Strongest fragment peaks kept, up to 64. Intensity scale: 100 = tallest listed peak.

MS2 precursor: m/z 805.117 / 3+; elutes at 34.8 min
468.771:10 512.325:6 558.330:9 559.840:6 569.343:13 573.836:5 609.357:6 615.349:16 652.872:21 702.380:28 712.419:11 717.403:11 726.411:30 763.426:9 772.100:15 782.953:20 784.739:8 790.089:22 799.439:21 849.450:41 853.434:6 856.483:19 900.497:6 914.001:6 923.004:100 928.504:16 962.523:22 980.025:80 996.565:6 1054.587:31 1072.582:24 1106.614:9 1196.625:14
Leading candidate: VGLK[Carbamidomethyl]NPNRPIASFIFSGPTGVGK (confidence 85%)
Mods: carbamidomethylation on K4 | Molecular formula: C110H177N31O30 | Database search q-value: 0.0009 | Precursor neutral mass: 2412.329 Da | Residues the ladder does not order: V1-L3, P6-R8, P9-I10, P18-K23
Assignments:
558.330,y6
615.349,y7
702.380,y8
849.450,y9
962.523,y10
1196.625,y12
923.004,y18^2
980.025,y19^2
1072.582,y20^2
569.343,b5
468.771,b8^2
573.836,b10^2
609.357,b11^2
652.872,b12^2
726.411,b13^2
782.953,b14^2
856.483,b15^2
928.504,b17^2
914.001,y18-H2O^2
717.403,b13-H2O^2
799.439,precursor-NH3^3

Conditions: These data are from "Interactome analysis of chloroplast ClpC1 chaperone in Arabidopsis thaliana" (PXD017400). Biological source: Arabidopsis thaliana. The sample was digested using trypsin. Note that the instrument was Q Exactive.